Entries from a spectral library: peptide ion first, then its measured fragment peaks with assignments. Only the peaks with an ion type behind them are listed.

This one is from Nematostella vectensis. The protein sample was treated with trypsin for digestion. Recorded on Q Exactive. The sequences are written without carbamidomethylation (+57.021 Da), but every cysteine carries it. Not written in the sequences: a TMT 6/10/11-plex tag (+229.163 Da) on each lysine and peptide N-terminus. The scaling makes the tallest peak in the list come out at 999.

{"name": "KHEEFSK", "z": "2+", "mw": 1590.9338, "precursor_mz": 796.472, "mz_values": [230.169, 376.274, 463.306, 491.787, 559.431, 587.426, 608.839, 610.374, 696.489, 724.484, 739.416, 825.532, 853.526, 868.458, 954.574, 982.569, 1005.517, 1101.640, 1129.636, 1198.654, 1216.664], "intensity_values": [999, 190, 172, 45, 135, 466, 28, 229, 53, 174, 207, 43, 210, 175, 52, 231, 469, 64, 118, 41, 64], "ann": ["cleaved tag", "y1", "y2", "b4²⁺", "a1", "b1", "b6²⁺", "y3", "a2", "b2", "y4", "a3", "b3", "y5", "a4", "b4", "y6", "a5", "b5", "b6-H2O", "b6"]}
Confidence in the match: 99%

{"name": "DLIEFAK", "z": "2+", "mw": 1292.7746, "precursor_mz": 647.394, "mz_values": [102.055, 120.081, 230.169, 243.133, 345.196, 359.248, 376.275, 430.285, 447.311, 458.280, 543.369, 571.363, 594.380, 638.388, 672.413, 700.405, 705.413, 723.421, 819.483, 836.507, 847.474, 918.511, 949.588], "intensity_values": [42, 122, 999, 24, 664, 134, 376, 155, 240, 444, 79, 327, 304, 74, 55, 413, 38, 330, 68, 185, 234, 129, 194], "ann": ["imm E", "imm F", "cleaved tag", "int. IE", "b1", "y1-NH3", "y1", "a2", "y2", "b2", "a3", "b3", "y3", "p-H2O²⁺", "a4", "b4", "y4-H2O", "y4", "y5-NH3", "y5", "b5", "b6", "y6"]}
Confidence in the match: 99%

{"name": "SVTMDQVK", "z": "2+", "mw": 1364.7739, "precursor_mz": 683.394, "mz_values": [230.169, 289.206, 317.201, 376.274, 388.274, 398.259, 416.233, 416.269, 475.342, 499.305, 517.317, 585.391, 586.374, 603.400, 620.361, 648.356, 718.427, 763.382, 849.467, 863.446, 891.440, 950.520, 962.511, 990.508, 1049.586], "intensity_values": [999, 100, 355, 512, 125, 33, 440, 207, 150, 30, 201, 33, 109, 417, 33, 93, 149, 587, 111, 58, 278, 222, 30, 169, 87], "ann": ["cleaved tag", "a1", "b1", "y1", "a2", "b2-H2O", "y5-H2O²⁺", "b2", "y2", "b3-H2O", "b3", "y3-H2O", "y3-NH3", "y3", "a4", "b4", "y4", "b5", "y5", "a6", "b6", "y6", "a7", "b7", "y7"]}
Confidence in the match: 99%

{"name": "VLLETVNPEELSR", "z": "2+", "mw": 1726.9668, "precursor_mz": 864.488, "mz_values": [112.087, 158.092, 175.118, 199.107, 227.102, 230.169, 245.123, 262.150, 301.242, 329.237, 356.144, 375.234, 414.327, 442.321, 469.226, 470.188, 504.276, 527.411, 555.405, 684.447, 713.343, 730.371, 767.483, 785.495, 827.387, 844.412, 856.570, 866.550, 884.562, 943.480, 970.612, 998.604, 1044.529, 1155.561, 1173.571, 1224.698, 1286.655, 1353.733, 1399.737], "intensity_values": [46, 59, 313, 34, 118, 999, 79, 49, 438, 701, 153, 169, 54, 505, 48, 42, 181, 34, 246, 295, 57, 182, 65, 233, 62, 98, 34, 94, 170, 116, 40, 300, 289, 61, 294, 42, 382, 49, 620], "ann": ["imm R-NH3", "y1-NH3", "y1", "int. PE-CO", "int. PE", "cleaved tag", "y2-NH3", "y2", "a1", "b1", "int. PEE", "y3", "a2", "b2", "int. PEEL", "int. NPEE", "y4", "a3", "b3", "b4", "y6-NH3", "y6", "b5-H2O", "b5", "y7-NH3", "y7", "a6", "b6-H2O", "b6", "y8", "a7", "b7", "y9", "y10-H2O", "y10", "b9", "y11", "b10", "y12"]}
Confidence in the match: 99%